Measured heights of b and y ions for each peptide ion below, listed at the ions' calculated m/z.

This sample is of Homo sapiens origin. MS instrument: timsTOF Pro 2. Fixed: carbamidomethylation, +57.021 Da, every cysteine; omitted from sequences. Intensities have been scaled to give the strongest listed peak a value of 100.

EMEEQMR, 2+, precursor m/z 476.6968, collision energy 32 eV
306.159 46 y2
434.218 35 y3
563.261 100 y4
692.303 42 y5
823.344 40 y6

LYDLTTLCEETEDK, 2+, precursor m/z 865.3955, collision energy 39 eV
391.182 52 y3
392.182 89 b3
492.230 44 y4
505.266 65 b4
606.313 100 b5
707.361 60 b6
750.315 37 y6
820.445 69 b7
910.346 68 y7
1023.430 77 y8
1124.478 26 y9
1225.525 50 y10
1338.609 55 y11
1453.636 13 y12

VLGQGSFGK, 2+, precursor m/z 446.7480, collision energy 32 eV
351.203 47 y3
438.235 65 y4
495.256 55 y5
623.315 58 y6
680.336 100 y7

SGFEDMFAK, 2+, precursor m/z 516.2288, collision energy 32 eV
365.218 100 y3
496.259 75 y4
611.286 87 y5
740.328 55 y6
887.397 55 y7
944.418 71 y8

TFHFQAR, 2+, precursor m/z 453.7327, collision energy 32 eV
246.156 65 y2
374.215 100 y3
521.283 68 y4
658.342 81 y5
805.410 91 y6

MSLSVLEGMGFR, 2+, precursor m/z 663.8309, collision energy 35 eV
322.187 100 y2
419.196 48 b4
567.271 45 y5
696.313 36 y6
760.391 57 b7
809.397 88 y7
908.466 69 y8
995.498 71 y9
1005.474 91 b10
1108.582 10 y10
1195.614 33 y11

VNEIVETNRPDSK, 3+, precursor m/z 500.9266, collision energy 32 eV
234.145 24 y2
343.161 55 b3
349.172 43 y3
409.212 58 y7 2+
446.225 36 y4
473.733 70 y8 2+
523.267 66 y9 2+
602.326 53 y5
644.331 32 y11 2+
701.352 61 y12 2+
716.369 24 y6
817.416 32 y7
946.459 100 y8
1045.527 32 y9
1152.601 29 b10
1158.611 32 y10
1287.654 6 y11

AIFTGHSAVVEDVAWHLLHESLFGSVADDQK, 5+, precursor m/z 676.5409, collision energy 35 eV
275.171 31 y2
390.198 24 y3
505.225 65 y4
576.262 76 y5
614.304 69 b12 2+
648.309 35 y12 2+
699.357 31 b14 2+
714.357 8 b7
762.363 69 y7
785.394 38 b8
819.384 100 y8
966.453 50 y9
991.492 49 y17 2+
1166.569 42 y11
1248.114 27 y22 2+
1280.653 41 b23 2+

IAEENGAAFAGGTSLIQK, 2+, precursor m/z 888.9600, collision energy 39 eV
275.171 15 y2
314.171 21 b3
388.255 25 y3
443.214 51 b4
501.340 16 y4
557.257 36 b5
588.372 39 y5
614.278 45 b6
685.315 22 b7
689.419 28 y6
746.441 21 y7
756.352 38 b8
803.462 82 y8
874.499 100 y9
903.421 23 b9
974.458 18 b10
1021.568 54 y10
1031.479 24 b11
1088.501 11 b12
1092.605 51 y11
1163.642 22 y12
1220.663 26 y13
1334.706 19 y14
1389.664 24 b15
1502.749 19 b16